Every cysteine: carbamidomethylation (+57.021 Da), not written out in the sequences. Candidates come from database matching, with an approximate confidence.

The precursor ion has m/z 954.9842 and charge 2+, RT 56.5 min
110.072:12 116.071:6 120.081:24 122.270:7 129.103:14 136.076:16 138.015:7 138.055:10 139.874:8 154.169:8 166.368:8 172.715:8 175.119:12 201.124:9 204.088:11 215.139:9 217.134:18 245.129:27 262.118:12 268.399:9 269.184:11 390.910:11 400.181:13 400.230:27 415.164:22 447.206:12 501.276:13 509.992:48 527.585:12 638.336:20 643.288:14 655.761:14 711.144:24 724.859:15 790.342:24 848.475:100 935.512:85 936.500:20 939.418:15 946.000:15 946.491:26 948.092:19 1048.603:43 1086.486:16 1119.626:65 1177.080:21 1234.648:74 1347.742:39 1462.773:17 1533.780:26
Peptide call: FPMADLDALSPIHTPQR 0.99
Modified residues: none
Theoretical neutral mass: 1907.9564 Da
Precursor mass error: -1.3 ppm
Explained intensity: 61%
Backbone bonds with an ion: 13 of 16
From protein: TOM1-like protein 2 (TOM1L2, Q6ZVM7)
Protein's organism: Homo sapiens
Order not shown by the fragments: F1-P2, P11-I12, P15-Q16
What each peak is: 110.072 is H immonium; 120.081 is F immonium; 175.119 is y1; 201.124 is LS internal; 217.134 is a2; 245.129 is b2; 400.230 is y3; 415.164 is PMAD internal; 447.206 is b4; 501.276 is y4; 638.336 is y5; 790.342 is b7; 848.475 is y7; 935.512 is y8; 1048.603 is y9; 1119.626 is y10; 1234.648 is y11; 1347.742 is y12; 1462.773 is y13; 1533.780 is y14

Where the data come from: The sample was taken from Homo sapiens. Dissociation method: HCD.